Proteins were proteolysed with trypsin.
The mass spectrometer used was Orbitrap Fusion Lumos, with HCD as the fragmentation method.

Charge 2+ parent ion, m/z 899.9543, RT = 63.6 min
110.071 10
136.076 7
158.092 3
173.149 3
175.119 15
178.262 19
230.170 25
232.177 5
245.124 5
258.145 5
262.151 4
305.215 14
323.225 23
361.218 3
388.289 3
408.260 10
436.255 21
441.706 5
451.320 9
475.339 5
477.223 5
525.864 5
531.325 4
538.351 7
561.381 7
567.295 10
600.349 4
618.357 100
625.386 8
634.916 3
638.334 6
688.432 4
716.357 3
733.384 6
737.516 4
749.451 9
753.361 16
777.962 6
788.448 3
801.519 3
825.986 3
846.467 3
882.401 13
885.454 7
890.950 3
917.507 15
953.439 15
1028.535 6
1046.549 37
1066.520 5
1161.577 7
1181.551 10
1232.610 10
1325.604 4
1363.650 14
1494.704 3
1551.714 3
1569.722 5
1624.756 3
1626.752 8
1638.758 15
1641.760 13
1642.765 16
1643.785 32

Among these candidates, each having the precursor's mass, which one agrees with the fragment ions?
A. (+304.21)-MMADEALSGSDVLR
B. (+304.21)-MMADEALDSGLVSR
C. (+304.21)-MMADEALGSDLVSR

Selected: B, (+304.21)-MMADEALDSGLVSR. For the b and y ions, the match counts are 16 for A, 21 for B and 19 for C.

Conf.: 99%
Matched peaks: 618.357: y6+; 1046.549: y10+; 436.255: b1+; 753.361: b4+; 953.439: b6+; 175.119: y1+; 917.507: y9+; 305.215: cleaved tag; 1363.650: y13+; 882.401: b5+; 567.295: b2+; 1181.551: b8+; 1232.610: y12+; 408.260: a1+; 1161.577: y11+; 638.334: b3+; 733.384: y7+; 1028.535: y10-H2O+; 258.145: internal SGL; 245.124: y2-NH3+; 1066.520: b7+; 600.349: y6-H2O+; 531.325: y5+; 1325.604: b10+; 262.151: y2+; 158.092: y1-NH3+; 846.467: y8+; 890.950: parent-H2O++; 361.218: y3+; 716.357: y7-NH3+